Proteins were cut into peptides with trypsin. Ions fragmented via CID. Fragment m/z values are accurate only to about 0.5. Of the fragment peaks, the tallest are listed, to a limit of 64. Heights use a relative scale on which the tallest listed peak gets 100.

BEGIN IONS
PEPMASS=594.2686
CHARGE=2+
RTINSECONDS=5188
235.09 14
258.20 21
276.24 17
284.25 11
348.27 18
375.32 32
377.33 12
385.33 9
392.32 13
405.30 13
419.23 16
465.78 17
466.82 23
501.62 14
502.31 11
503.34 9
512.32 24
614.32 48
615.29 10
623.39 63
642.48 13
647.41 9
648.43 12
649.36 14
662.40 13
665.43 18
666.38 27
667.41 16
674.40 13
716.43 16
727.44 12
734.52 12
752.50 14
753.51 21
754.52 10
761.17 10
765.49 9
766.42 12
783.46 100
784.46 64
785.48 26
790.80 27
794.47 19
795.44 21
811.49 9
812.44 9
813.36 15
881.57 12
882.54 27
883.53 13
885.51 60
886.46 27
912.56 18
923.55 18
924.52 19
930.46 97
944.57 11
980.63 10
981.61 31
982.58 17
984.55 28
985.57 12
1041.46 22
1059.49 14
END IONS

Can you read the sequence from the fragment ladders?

A precursor at m/z 594.2686 with charge 2+ means a neutral mass of 1186.523 Da.

Stepping through the y ions from the C-terminus, beginning from water plus a proton (19.018):
y2 276.24: +257.22 = tentatively A + W, or C(+57.02) + P, or E + K/Q, or R + T, order unknown
y3 375.32: +99.08 = V
y5 623.39: +248.07 = tentatively F + T, or M(+15.99) + T, order unknown
y6 783.46: +160.07 = C(+57.02)
y7 930.46: +147.00 = F
y8 1059.49: +129.03 = E
Going from the last y ion to the whole peptide (MH+): 128.04 = tentatively K/Q, or A + G, order unknown

b ladder, starting at 1.007 for a proton, read from the N-terminus:
b 258.20: +257.19 = tentatively A + W, or C(+57.02) + P, or E + K/Q, or R + T, order unknown
b 405.30: +147.10 = F
b 666.38: +261.08 = tentatively C(+57.02) + T, or F + N, or M(+15.99) + N, order unknown
b 813.36: +146.98 = F
b 912.56: +99.20 = V
b 1041.46: +128.90 = E
Mass difference, last b ion to MH+ minus H2O: 128.06 = K/Q

Between the cleavages of b 666.38 and y 623.39, by the precursor mass: 101.23 = T

These singly charged ions give only part of the sequence: (128.04 Da)EFC[Carbamidomethyl]TFVE(K/Q).

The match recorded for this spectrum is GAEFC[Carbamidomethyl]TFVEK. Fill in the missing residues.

GA accounts for the 128.04 gap (calc. 128.059).
Calculated mass 1186.533 Da; observed 1186.523 Da.

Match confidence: 0.90
Matched peaks:
258.20  b3
276.24  y2
375.32  y3
377.33  a4
392.32  y6^2+
405.30  b4
465.78  y7^2+
623.39  y5
666.38  b6
766.42  y6-NH3
783.46  y6
784.46  y6 isotope
795.44  b7-H2O
813.36  b7
912.56  b8
930.46  y7
1041.46  b9
1059.49  y8